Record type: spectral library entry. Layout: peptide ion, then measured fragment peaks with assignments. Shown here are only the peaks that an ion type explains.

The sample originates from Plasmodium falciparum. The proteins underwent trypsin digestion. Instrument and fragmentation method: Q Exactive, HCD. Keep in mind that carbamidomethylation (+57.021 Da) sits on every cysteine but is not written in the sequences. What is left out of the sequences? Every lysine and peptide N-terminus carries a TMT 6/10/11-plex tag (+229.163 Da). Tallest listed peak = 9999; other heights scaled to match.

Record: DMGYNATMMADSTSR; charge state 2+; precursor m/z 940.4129
112.09  889 "imm R-NH3"
136.08  1505 "imm Y"
158.09  2178 "y1-NH3"
161.09  544 "internal ST-CO"
171.08  568 "internal ST-H2O"
175.12  4404 "y1"
189.09  502 "internal ST"
230.17  4926 "intact tag"
245.12  2119 "y2-NH3"
262.15  1130 "y2"
318.11  657 "internal MAD"
345.20  8207 "b1"
346.17  568 "y3-NH3"
363.20  629 "y3"
432.22  1199 "y4-H2O"
433.20  567 "y4-NH3"
448.24  1896 "a2"
450.23  9999 "y4"
476.24  2079 "b2"
505.26  390 "a3"
533.26  3476 "b3"
565.26  588 "y5"
636.29  464 "y6"
668.33  1649 "a4"
696.32  2010 "b4"
767.34  494 "y7"
782.37  707 "a5"
810.37  3322 "b5"
853.41  534 "a6"
881.40  1866 "b6"
898.38  468 "y8"
964.44  1125 "b7-H2O"
982.45  1594 "b7"
999.42  546 "y9"
1070.46  520 "y10"
1113.49  795 "b8"
1184.50  463 "y11"
1535.63  901 "y14"
Chance of being right: 99%

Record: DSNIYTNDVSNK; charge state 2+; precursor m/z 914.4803
136.08  601 "imm Y"
202.08  438 "internal SN"
216.10  192 "internal TN"
230.17  9999 "intact tag"
315.17  378 "internal SNI"
331.13  473 "internal TND"
345.20  3288 "b1"
376.28  2049 "y1"
404.23  1049 "a2"
432.23  1575 "b2"
473.29  383 "y2-NH3"
490.32  1377 "y2"
494.19  274 "internal YTND"
518.28  1970 "a3"
528.26  415 "b3-H2O"
529.25  278 "b3-NH3"
546.27  6513 "b3"
559.34  198 "y3-H2O"
577.35  2695 "y3"
631.36  3420 "a4"
658.41  203 "y4-H2O"
659.36  3381 "b4"
676.42  2491 "y4"
791.45  538 "y5"
794.43  712 "a5"
822.42  1481 "b5"
888.46  168 "y6-NH3"
905.50  608 "y6"
905.97  293 "precursor-NH3++"
923.47  548 "b6"
1006.54  815 "y7"
1037.51  296 "b7"
1135.51  378 "b8-NH3"
1152.54  1781 "b8"
1169.60  842 "y8"
1251.60  305 "b9"
1282.68  196 "y9"
Chance of being right: 99%

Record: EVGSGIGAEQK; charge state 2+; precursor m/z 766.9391
230.17  9999 "intact tag"
258.11  211 "internal EQ"
331.22  2654 "a1"
359.21  6371 "b1"
376.28  2480 "y1"
430.29  1334 "a2"
458.28  1863 "b2"
486.32  238 "y2-H2O"
487.31  662 "a3"
504.33  2442 "y2"
515.30  1312 "b3"
574.34  480 "a4"
602.33  1240 "b4"
615.37  304 "y3-H2O"
631.36  301 "a5"
633.38  976 "y3"
641.35  268 "b5-H2O"
659.36  2451 "b5"
704.41  533 "y4"
744.45  991 "a6"
757.93  310 "precursor-H2O++"
761.44  2123 "y5"
772.44  1121 "b6"
829.46  1217 "b7"
872.50  265 "a8"
874.52  221 "y6"
900.50  810 "b8"
931.54  1053 "y7"
1001.55  355 "y8-NH3"
1018.58  607 "y8"
1029.54  940 "b9"
1075.59  1046 "y9"
1157.60  390 "b10"
1174.67  964 "y10"
Chance of being right: 99%

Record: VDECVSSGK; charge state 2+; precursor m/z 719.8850
133.04  277 "imm C(cam)"
230.17  9999 "intact tag"
245.08  138 "internal DE"
290.08  127 "internal EC"
301.24  2276 "a1"
329.24  1767 "b1"
376.28  1221 "y1"
405.11  394 "internal DEC"
433.30  1540 "y2"
444.27  4558 "b2"
504.18  130 "internal DECV"
520.33  1406 "y3"
545.31  763 "a3"
573.31  1498 "b3"
589.35  164 "y4-H2O"
590.33  159 "y4-NH3"
607.36  2683 "y4"
705.34  1544 "a4"
706.43  801 "y5"
710.88  261 "precursor-H2O++"
711.37  162 "precursor-NH3++"
733.34  2387 "b4"
804.41  1041 "a5"
832.41  929 "b5"
866.46  832 "y6"
891.44  159 "a6"
901.43  280 "b6-H2O"
919.44  682 "b6"
977.49  276 "y7-H2O"
978.48  174 "y7-NH3"
988.46  272 "b7-H2O"
995.50  878 "y7"
1006.47  312 "b7"
1063.49  193 "b8"
1110.53  922 "y8"
Chance of being right: 99%